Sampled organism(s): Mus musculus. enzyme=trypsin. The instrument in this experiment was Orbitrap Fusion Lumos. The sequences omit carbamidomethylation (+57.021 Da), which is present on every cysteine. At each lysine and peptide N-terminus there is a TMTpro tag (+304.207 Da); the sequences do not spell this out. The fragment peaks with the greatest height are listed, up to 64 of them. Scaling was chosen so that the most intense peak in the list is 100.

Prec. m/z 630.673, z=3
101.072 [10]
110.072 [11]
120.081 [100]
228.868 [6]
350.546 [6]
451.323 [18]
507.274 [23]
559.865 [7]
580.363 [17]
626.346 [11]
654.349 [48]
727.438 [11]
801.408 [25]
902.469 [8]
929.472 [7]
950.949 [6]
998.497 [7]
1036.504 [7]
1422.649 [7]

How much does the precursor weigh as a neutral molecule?
Evaluating 3 × (m/z − 1.00728) gives 1888.997 Da.

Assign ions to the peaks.
y1+ +K (451.323) | y2+ +E (580.363) | y3+ +F (727.438) | b2+ +SD (507.274) | b3+ +F (654.349) | b4+ +F (801.408) | b5+ +Q (929.472) | b6-H2O+ (998.497) | b9-NH3+ (1422.649) | a3+ (626.346) | immonium Q (101.072) | immonium F (120.081)

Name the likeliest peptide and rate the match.
SDFFQSFFEK
Estimated probability: 0.99